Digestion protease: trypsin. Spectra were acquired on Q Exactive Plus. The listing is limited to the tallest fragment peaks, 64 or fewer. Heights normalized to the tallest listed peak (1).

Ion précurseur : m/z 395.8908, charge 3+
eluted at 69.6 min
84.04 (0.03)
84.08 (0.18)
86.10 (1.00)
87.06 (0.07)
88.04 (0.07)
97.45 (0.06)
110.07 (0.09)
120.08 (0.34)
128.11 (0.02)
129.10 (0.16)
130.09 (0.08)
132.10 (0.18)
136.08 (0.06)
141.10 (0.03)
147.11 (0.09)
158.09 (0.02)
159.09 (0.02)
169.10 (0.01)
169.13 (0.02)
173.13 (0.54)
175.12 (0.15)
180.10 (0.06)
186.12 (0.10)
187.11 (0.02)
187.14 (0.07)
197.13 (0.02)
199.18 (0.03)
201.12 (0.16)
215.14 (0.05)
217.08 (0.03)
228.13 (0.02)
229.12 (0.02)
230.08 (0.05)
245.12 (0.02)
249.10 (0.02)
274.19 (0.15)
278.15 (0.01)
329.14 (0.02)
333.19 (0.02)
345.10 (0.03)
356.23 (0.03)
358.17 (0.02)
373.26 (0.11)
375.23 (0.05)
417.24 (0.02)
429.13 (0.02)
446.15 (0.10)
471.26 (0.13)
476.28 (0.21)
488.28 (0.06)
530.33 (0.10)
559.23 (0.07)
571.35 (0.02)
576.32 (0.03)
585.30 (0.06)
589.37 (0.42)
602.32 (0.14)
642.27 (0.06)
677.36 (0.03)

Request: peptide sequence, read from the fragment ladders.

The precursor is at m/z 395.8908, its charge is 3+, and its neutral mass is 1184.651 Da.

Series: y; read from: C-terminus; start: water plus a proton (19.018):
y1 175.12: +156.10 = R
y2 274.19: +99.07 = V
y3 373.26: +99.07 = V
y4 488.28: +115.02 = D
y5 602.32: +114.04 = N
Subtracting the last y ion from MH+: 583.34 = an unread stretch

b fragments, read from the N-terminus, starting with one proton (1.007):
b(n) 358.17: +357.16 = an unread stretch
b(n) 471.26: +113.09 = L/I

b 471.26 plus y 602.32 differs from the neutral mass plus two protons by 113.09 = L/I

Combined: [357.16 Da]LLNDVVR. These steps give only the mass of each gap. Read L as L or I.

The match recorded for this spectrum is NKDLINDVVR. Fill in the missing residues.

357.16: NKD, 357.165 by calculation
The whole peptide comes to 1184.651 Da, against 1184.651 measured.

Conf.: 0.98
Fragment annotation: 84.08 (immonium K-NH3), 86.10 (immonium L/I), 87.06 (a1), 88.04 (immonium D), 158.09 (y1-NH3), 175.12 (y1), 274.19 (y2), 329.14 (int NDV), 356.23 (y3-NH3), 358.17 (b3), 373.26 (y3), 471.26 (b4), 488.28 (y4), 585.30 (y5-NH3), 602.32 (y5)